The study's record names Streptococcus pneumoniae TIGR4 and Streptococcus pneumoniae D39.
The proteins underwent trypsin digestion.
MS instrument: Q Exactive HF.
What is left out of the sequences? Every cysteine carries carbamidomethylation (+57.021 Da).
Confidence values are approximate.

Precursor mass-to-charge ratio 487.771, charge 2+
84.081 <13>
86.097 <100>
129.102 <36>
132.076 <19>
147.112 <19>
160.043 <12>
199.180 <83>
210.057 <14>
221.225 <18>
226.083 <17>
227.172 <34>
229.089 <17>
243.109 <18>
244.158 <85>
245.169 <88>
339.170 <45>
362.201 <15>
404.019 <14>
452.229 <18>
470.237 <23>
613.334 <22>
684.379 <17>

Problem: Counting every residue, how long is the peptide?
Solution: 9 residues long.

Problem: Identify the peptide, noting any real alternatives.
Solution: LIAPAM(+15.99)NTK [good]

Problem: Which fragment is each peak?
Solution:
- 84.081: imm. K-NH3
- 86.097: imm. L/I
- 129.102: y1-H2O
- 147.112: y1
- 199.180: a2
- 227.172: b2
- 339.170: y6++
- 362.201: y3
- 613.334: b6

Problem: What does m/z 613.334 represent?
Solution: At m/z 613.334: b6, corresponding to the first 6 residues (LIAPAM), charge 1+.

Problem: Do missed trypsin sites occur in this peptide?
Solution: No.

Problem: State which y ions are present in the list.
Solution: y1, y3 and y6.